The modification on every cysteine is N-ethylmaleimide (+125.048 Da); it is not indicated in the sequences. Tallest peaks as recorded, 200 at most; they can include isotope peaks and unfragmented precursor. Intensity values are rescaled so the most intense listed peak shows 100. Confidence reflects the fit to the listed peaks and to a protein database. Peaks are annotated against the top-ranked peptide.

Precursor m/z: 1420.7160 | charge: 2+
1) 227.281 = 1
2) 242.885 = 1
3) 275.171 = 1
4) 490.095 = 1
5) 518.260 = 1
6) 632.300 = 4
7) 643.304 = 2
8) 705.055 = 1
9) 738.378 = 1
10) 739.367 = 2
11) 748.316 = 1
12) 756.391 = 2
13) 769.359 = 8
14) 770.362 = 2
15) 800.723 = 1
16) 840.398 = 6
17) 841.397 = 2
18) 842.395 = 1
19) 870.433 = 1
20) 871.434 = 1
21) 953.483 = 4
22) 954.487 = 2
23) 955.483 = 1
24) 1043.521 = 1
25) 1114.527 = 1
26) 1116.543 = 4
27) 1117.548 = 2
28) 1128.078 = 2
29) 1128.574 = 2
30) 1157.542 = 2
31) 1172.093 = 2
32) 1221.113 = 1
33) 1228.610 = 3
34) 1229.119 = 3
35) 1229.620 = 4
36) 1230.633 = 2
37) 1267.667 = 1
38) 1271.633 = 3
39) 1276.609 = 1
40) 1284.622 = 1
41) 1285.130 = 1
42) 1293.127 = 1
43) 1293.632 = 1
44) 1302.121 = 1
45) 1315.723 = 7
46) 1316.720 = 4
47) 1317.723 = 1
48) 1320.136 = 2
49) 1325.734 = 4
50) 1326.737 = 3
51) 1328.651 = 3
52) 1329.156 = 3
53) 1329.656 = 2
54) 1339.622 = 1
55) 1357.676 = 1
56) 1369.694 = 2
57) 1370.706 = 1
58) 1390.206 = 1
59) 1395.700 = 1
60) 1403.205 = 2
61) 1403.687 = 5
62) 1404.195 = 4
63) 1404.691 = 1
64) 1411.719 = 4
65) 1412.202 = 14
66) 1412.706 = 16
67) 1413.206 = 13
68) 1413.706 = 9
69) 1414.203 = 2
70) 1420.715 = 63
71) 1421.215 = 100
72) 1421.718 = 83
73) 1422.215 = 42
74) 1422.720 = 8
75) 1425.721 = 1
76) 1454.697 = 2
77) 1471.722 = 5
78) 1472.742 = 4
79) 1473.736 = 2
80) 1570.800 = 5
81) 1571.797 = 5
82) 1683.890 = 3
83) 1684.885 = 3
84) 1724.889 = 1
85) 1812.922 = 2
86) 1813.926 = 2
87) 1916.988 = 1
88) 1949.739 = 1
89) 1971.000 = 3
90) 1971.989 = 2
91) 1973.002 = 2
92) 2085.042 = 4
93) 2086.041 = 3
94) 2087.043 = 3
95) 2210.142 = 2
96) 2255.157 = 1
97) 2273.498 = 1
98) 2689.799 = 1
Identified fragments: 275.171 (y(3)); 518.260 (y(5)); 632.300 (y(6)); 769.359 (y(7)); 840.398 (y(8)); 953.483 (y(9)); 1116.543 (y(10)); 1357.676 (y(12)); 1471.722 (y(13)); 1570.800 (y(14)); 1683.890 (y(15)); 1812.922 (y(16)); 1971.000 (y(18)); 2085.042 (y(19)); 2255.157 (y(21)); 1128.078 (y(21)²⁺); 1228.610 (y(23)²⁺); 1293.127 (y(24)²⁺); 1328.651 (y(25)²⁺); 643.304 (b(7)); 756.391 (b(8)); 870.433 (b(9)); 1157.542 (b(12)); 1369.694 (b(14)); 1724.889 (b(17)); 1454.697 (y(13)-NH3); 1284.622 (y(24)-NH3²⁺); 1320.136 (y(25)-NH3²⁺); 738.378 (b(8)-H2O); 739.367 (b(8)-NH3); 1411.719 (parent-H2O²⁺); 1412.202 (parent-NH3²⁺); 1420.715 (parent²⁺); 770.362 (y(7) iso1); 841.397 (y(8) iso1); 842.395 (y(8) iso2); 871.434 (b(9) iso1); 954.487 (y(9) iso1); 955.483 (y(9) iso2); 1117.548 (y(10) iso1); 1128.574 (y(21)²⁺ iso1); 1229.119 (y(23)²⁺ iso1); 1229.620 (y(23)²⁺ iso2); 1285.130 (y(24)-NH3²⁺ iso1); 1293.632 (y(24)²⁺ iso1); 1329.156 (y(25)²⁺ iso1); 1329.656 (y(25)²⁺ iso2); 1370.706 (b(14) iso1); 1412.706 (parent-NH3²⁺ iso1); 1413.206 (parent-NH3²⁺ iso2); 1413.706 (parent-NH3²⁺ iso3); 1421.215 (parent²⁺ iso1); 1421.718 (parent²⁺ iso2); 1422.215 (parent²⁺ iso3); 1571.797 (y(14) iso1); 1684.885 (y(15) iso1); 1813.926 (y(16) iso1); 1971.989 (y(18) iso1); 1973.002 (y(18) iso2); 2086.041 (y(19) iso1); 2087.043 (y(19) iso2)
Plausible peptides: {"ALAENSGINGTEIVNQLYLAHNNEAGK": "secure"}
Backbone bonds with an ion: 19 of 26; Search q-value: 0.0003; Organism: Drosophila melanogaster

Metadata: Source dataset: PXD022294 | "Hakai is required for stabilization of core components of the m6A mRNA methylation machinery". Sample origin: Drosophila melanogaster. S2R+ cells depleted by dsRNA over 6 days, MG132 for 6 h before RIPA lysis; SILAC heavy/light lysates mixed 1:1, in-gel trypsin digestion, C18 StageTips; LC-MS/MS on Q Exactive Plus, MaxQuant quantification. Sample conditions: strain: S2R+; material: cells; silac mix: Hakai knockdown (heavy) vs lacZ control knockdown (light), forward. Digestion enzyme: trypsin. Spectra from Q Exactive Plus, fragmentation method HCD.